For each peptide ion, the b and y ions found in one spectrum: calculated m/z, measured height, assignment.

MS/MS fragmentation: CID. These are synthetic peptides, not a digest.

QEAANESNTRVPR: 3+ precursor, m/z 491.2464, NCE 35
	175.119 1 y1
	186.124 1 y3^2
	258.108 3 b2
	264.174 1 y4^2
	272.172 2 y2
	314.698 2 y5^2
	329.146 1 b3
	371.720 5 y6^2
	400.183 9 b4
	415.236 49 y7^2
	479.757 100 y8^2
	514.226 1 b5
	536.778 60 y9^2
	551.250 1 b10^2
	572.297 22 y10^2
	600.784 1 b11^2
	607.815 64 y11^2
	628.389 1 y5
	643.268 1 b6
	649.310 1 b12^2
	672.337 3 y12^2
	730.300 1 b7
	742.432 1 y6
	829.464 1 y7
	844.343 1 b8
	1072.549 1 y9

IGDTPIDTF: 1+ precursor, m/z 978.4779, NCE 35
	286.140 1 b3
	382.161 2 y3
	387.187 4 b4
	484.240 4 b5
	495.245 1 y4
	592.298 100 y5
	597.324 23 b6
	693.345 14 y6
	712.351 44 b7
	808.372 1 y7
	813.399 55 b8
	865.394 2 y8

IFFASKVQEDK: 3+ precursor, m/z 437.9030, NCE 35
	147.113 1 y1
	260.124 1 y4^2
	261.160 11 b2
	262.140 3 y2
	309.658 1 y5^2
	347.700 1 b6^2
	373.706 1 y6^2
	391.182 1 y3
	408.228 1 b3
	417.222 2 y7^2
	452.740 5 y8^2
	461.263 1 b8^2
	479.265 1 b4
	519.241 1 y4
	526.275 100 y9^2
	566.297 1 b5
	583.298 1 b10^2
	599.809 13 y10^2
	618.309 1 y5
	694.392 1 b6
	746.404 1 y6
	793.461 1 b7
	833.436 1 y7
	904.473 1 y8
	921.519 1 b8

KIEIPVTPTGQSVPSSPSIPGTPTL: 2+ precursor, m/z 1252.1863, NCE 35
	371.229 1 b3
	431.250 1 y4
	484.313 9 b4
	488.271 1 y5
	581.366 1 b5
	585.324 100 y6
	626.351 1 b12^2
	675.885 1 b13^2
	680.434 9 b6
	698.408 4 y7
	724.411 1 b14^2
	781.482 13 b7
	785.440 1 y8
	811.443 1 b16^2
	878.535 1 b8
	882.493 16 y9
	903.486 1 b18^2
	960.028 5 b19^2
	969.525 4 y10
	979.582 2 b9
	1008.554 1 b20^2
	1036.604 3 b10
	1056.557 1 y11
	1087.589 15 b22^2
	1153.610 75 y12
	1164.662 6 b11
	1339.710 3 y14
	1350.763 88 b13
	1447.816 1 b14
	1467.769 1 y15
	1524.790 1 y16
	1534.848 4 b15
	1621.880 17 b16
	1625.838 1 y17
	1718.932 1 b17
	1722.891 11 y18
	1805.964 3 b18
	1823.938 6 y19
	1919.048 79 b19
	1923.007 4 y20

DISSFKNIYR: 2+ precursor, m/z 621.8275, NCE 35
	175.119 1 y1
	229.118 8 b2
	316.150 3 b3
	338.182 9 y2
	347.206 2 y5^2
	403.182 1 b4
	420.740 5 y6^2
	451.266 7 y3
	464.256 17 y7^2
	507.772 100 y8^2
	534.772 1 b9^2
	550.251 1 b5
	564.314 60 y9^2
	565.309 46 y4
	678.346 1 b6
	693.404 29 y5
	792.389 2 b7
	840.473 22 y6
	905.473 4 b8
	927.505 17 y7
	1014.537 34 y8
	1068.536 4 b9